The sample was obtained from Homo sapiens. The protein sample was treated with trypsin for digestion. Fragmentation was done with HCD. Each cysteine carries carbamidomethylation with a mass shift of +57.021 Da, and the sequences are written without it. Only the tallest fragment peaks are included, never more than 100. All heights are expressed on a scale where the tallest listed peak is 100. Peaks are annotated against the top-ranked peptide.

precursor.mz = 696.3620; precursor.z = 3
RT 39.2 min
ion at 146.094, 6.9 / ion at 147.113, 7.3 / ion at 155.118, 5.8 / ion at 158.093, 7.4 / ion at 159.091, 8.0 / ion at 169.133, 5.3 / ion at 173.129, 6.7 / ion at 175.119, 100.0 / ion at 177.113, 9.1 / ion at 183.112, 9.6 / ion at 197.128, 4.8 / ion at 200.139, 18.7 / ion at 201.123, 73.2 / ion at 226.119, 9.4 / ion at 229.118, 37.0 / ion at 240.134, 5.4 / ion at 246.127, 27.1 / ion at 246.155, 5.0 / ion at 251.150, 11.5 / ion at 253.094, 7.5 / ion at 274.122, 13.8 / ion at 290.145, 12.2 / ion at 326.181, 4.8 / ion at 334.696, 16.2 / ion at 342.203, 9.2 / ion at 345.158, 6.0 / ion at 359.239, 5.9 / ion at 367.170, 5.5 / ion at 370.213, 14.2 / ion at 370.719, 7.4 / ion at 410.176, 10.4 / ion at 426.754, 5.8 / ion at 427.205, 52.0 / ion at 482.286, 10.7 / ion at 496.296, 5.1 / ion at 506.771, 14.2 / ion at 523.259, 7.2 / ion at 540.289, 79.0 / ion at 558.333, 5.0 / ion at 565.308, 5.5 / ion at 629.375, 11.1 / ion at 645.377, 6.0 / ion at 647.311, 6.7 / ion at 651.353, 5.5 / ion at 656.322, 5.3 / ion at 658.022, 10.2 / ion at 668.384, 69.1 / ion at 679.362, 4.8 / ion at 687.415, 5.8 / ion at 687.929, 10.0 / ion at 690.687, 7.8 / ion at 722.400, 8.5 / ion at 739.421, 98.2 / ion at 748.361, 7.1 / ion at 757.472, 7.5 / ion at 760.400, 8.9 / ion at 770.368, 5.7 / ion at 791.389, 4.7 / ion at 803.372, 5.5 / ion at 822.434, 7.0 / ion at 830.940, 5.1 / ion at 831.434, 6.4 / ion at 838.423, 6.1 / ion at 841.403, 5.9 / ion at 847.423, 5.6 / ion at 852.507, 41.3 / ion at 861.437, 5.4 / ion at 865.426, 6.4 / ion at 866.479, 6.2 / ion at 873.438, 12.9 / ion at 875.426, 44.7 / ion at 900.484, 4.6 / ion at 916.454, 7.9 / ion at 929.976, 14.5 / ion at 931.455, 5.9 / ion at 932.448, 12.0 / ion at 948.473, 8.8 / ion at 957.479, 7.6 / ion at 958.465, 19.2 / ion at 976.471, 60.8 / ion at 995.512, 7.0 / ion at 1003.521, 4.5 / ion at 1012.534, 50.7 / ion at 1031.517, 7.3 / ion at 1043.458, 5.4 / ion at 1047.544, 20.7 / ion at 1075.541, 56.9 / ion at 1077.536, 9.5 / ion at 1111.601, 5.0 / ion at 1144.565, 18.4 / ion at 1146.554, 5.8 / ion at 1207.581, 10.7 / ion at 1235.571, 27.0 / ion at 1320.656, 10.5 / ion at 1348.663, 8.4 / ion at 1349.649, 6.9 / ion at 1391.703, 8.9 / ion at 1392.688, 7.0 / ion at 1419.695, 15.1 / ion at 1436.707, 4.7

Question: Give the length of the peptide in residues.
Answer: The peptide is 17 residues long.

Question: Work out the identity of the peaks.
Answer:
- 175.119: y1
- 739.421: y6
- 540.289: y4
- 201.123: a2
- 668.384: y5
- 976.471: b8
- 1075.541: b9
- 427.205: y3
- 1012.534: y8
- 875.426: b7
- 852.507: y7
- 229.118: b2
- 246.127: internal-CL-CO
- 1235.571: b10
- 1047.544: a9
- 958.465: b8-H2O
- 200.139: internal-AK
- 334.696: y5++
- 1419.695: b12
- 929.976: y15++
- 506.771: y8++
- 370.213: y6++
- 274.122: internal-CL
- 873.438: y14++
- 290.145: y2
- 251.150: internal-LH
- 1207.581: a10
- 1320.656: a11
- 410.176: y3-NH3
- 658.022: y16+++
- 342.203: b3
- 1391.703: a12
- 760.400: b6
- 948.473: b16-NH3++
- 722.400: y6-NH3
- 1348.663: b11
- 690.687: parent-NH3+++
- 253.094: internal-HD
- 158.093: y1-NH3
- 523.259: y4-NH3
- 822.434: b14-NH3++
- 995.512: y8-NH3
- 831.434: b14++ iso1
- 345.158: internal-CLA
- 645.377: b5
- 426.754: y7++
- 651.353: y5-NH3
- 830.940: b14++
- 1111.601: y9
- 326.181: y5-NH3++
- 791.389: y13-NH3++

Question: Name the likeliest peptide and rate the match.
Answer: DLLFRDDTVCLAKLHDR (confidence 0.99)